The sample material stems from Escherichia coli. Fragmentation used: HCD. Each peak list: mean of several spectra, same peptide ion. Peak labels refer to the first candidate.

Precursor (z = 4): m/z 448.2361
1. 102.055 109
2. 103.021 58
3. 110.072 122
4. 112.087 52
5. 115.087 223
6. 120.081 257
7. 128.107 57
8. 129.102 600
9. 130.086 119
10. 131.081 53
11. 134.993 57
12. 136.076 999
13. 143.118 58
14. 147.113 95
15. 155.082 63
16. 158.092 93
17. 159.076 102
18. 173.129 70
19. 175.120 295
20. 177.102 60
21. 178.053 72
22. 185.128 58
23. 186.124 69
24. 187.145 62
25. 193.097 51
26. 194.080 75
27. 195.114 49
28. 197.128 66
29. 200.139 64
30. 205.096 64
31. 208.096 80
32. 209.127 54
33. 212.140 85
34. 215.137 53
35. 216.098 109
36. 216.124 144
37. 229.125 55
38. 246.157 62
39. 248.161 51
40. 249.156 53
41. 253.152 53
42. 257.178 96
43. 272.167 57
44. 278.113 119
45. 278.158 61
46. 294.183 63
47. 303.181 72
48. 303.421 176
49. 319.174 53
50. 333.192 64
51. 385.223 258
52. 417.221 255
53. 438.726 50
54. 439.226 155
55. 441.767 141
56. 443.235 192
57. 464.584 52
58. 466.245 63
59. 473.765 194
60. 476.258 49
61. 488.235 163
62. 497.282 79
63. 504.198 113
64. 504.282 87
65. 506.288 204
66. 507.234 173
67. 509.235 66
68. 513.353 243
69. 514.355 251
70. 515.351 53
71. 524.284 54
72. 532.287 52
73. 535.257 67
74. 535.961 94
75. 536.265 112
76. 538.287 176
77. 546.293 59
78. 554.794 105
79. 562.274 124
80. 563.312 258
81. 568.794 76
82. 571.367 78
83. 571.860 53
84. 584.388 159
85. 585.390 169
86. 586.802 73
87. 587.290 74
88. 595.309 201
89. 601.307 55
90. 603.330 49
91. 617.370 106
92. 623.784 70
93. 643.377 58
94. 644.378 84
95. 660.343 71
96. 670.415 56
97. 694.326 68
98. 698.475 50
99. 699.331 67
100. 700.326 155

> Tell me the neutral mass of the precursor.
The calculation (m/z − 1.00728) × 4 returns 1788.915 Da.

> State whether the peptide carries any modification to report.
Yes, list oxidation on M11.

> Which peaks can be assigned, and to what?
175.120  y1 +R
303.181  y2 +Q
563.312  y4 +M[Oxidation]I
417.221  y6(2+) +NR
473.765  y7(2+) +L
538.287  y8(2+) +E
595.309  y9(2+) +N
488.235  b4
601.307  b5 +I
536.265  b9(2+)
158.092  y1-NH3
385.223  y6-CH4SO(2+)
441.767  y7-CH4SO(2+)
506.288  y8-CH4SO(2+)
586.802  y9-NH3(2+)
212.140  b2-H2O
102.055  immonium E
112.087  immonium R-NH3

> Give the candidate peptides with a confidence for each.
TKEEINELNRM[Oxidation]IQR
P(correct): 99%
Next best: none